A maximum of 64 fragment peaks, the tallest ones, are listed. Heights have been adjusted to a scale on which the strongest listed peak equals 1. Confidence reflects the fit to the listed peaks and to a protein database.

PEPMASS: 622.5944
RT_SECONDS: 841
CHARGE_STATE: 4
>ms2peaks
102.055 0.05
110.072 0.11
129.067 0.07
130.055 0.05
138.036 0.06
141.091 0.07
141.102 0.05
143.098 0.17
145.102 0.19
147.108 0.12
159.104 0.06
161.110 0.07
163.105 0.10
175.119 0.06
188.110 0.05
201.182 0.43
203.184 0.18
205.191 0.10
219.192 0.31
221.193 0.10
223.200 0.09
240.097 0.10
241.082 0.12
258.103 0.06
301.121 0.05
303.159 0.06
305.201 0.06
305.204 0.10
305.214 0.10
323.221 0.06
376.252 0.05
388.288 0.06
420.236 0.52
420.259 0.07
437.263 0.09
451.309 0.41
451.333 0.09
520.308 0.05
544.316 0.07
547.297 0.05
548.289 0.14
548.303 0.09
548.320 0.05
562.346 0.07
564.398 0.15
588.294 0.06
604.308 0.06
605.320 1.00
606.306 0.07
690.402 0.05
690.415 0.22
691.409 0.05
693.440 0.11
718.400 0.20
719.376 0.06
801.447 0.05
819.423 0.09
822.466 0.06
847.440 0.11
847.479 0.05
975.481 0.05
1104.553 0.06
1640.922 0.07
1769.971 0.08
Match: [+304.2054]-DQGLEQEK[+304.2054]EEELK[+304.2054] - near certain
Mods: an iTRAQ 8-plex tag on the N-terminus, an iTRAQ 8-plex tag on K8 and an iTRAQ 8-plex tag on K13 | Elemental formula: C86[13C]21H179N26[15N]3O37 | Precursor error: -5.9 ppm | Share of listed intensity explained: 41% | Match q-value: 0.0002 | Measured neutral mass: 2486.348 Da | Residues whose order the peaks leave open: Q6-E7, K8-E10
Identified fragments: 605.320 b3, 420.236 b1, 451.309 y1, 718.400 b4, 564.398 y2, 847.440 b5, 693.440 y3, 305.214 intact tag, 548.303 b2, 1769.971 y9, 1640.922 y8, 588.294 b3-17, 1104.553 b7, 102.055 immonium E, 520.308 a2, 690.402 a4

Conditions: The biological material was derived from Arachis hypogaea. The sample: run type: fraction series; material: shell; extract: high-pH reversed-phase peptide fraction; itraq channels: mixed treatment conditions. The peptides result from digestion with trypsin. Measured on TripleTOF 5600.